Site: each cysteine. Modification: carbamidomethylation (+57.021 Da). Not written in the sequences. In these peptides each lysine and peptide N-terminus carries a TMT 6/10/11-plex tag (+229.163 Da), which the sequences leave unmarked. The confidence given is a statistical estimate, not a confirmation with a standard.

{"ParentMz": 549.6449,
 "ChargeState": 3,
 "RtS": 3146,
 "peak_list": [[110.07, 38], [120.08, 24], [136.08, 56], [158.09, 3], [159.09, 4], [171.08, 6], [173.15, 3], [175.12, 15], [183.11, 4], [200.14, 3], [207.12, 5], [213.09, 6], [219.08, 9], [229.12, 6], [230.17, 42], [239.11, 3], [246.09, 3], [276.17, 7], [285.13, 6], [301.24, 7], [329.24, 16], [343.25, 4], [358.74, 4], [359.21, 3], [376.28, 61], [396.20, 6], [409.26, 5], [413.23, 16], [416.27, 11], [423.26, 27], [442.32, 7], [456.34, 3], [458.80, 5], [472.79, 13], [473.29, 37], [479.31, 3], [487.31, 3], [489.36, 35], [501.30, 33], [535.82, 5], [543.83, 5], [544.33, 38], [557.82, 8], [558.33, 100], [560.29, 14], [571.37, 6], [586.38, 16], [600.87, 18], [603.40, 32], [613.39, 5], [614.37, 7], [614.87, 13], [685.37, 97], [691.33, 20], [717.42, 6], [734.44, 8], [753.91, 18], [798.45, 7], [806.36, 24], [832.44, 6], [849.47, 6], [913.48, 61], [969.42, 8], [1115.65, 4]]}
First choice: VSGPDLDMNLK - 0.99
Modifications: only the fixed ones; Elemental formula: C66[13C]8H125N15[15N]2O22S; Calculated monoisotopic mass: 1645.9115 Da; Intensity explained: 42%; Backbone bonds with an ion: 9 of 10; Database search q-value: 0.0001; Residues whose order the peaks leave open: P4-D5
Peak assignments:
intact tag 230.17
a1 301.24
b1 329.24
y4-NH3^2 359.21
y1 376.28
b2 416.27
b3 473.29
y2 489.36
y3-NH3 586.38
y3 603.40
b5 685.37
y4-NH3 717.42
y4 734.44
b6 798.45
y5-NH3 832.44
y5 849.47
b7 913.48

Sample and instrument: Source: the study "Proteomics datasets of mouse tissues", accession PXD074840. The sample is from Mus musculus. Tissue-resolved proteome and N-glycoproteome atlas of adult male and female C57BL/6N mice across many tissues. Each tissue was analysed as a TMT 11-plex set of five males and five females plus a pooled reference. The sample was digested using trypsin. MS/MS on Orbitrap Exploris 240, fragmentation by HCD.